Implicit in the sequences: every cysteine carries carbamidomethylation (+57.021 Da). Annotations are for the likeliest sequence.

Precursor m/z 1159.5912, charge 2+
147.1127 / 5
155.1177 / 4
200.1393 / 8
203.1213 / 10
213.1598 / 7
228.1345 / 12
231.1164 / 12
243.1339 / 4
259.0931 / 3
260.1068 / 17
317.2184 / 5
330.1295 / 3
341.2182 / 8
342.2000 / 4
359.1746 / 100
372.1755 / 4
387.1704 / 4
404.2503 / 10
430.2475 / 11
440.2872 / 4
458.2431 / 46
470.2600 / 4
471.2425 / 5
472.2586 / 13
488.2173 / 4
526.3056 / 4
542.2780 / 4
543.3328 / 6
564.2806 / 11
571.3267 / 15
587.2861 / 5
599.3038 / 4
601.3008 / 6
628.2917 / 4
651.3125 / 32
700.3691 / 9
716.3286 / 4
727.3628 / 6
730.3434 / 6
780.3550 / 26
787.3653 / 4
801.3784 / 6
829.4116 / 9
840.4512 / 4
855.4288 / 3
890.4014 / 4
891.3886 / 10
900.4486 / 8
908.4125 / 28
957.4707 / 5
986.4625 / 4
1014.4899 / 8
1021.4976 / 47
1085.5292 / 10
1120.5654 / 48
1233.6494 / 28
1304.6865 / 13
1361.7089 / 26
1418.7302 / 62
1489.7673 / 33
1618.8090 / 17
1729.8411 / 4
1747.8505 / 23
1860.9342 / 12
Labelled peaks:
mz,ion
147.1127,y1 +K
317.2184,y3 +GI
404.2503,y4 +S
564.2806,y5 +C
651.3125,y6 +S
780.3550,y7 +E
908.4125,y8 +Q
1021.4976,y9 +L
1120.5654,y10 +V
1233.6494,y11 +I
1304.6865,y12 +A
1361.7089,y13 +G
1418.7302,y14 +G
1489.7673,y15 +A
1618.8090,y16 +E
1747.8505,y17 +E
1860.9342,y18 +I
231.1164,b2 +VM
359.1746,b3 +Q
458.2431,b4 +V
571.3267,b5 +I
700.3691,b6 +E
829.4116,b7 +E
900.4486,b8 +A
957.4707,b9 +G
1014.4899,b10 +G
1085.5292,b11 +A
890.4014,y8-H2O
891.3886,y8-NH3
1729.8411,y17-H2O
203.1213,a2
430.2475,a4
543.3328,a5
200.1393,internal QV-CO
213.1598,internal VI
228.1345,internal QV
243.1339,internal IE
259.0931,internal EE
260.1068,internal MQ
330.1295,internal EEA
341.2182,internal QVI
342.2000,internal VIE
372.1755,internal IEE
470.2600,internal QVIE
471.2425,internal VIEE
472.2586,internal MQVI
Rank 1: VMQVIEEAGGAIVLQESCSGIK
Confidence in the match: 99%
Molecular formula: C98H168N26O34S2
Precursor mass error: +0.9 ppm
Backbone bonds with an ion: 19 of 21
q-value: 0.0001
Residues whose order the peaks leave open: V1-M2, G20-I21

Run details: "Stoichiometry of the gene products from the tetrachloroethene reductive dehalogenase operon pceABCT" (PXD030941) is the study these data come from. The material is from Dehalobacter restrictus. Enzyme used for proteolysis: trypsin. These are HCD spectra acquired on Orbitrap Exploris 480.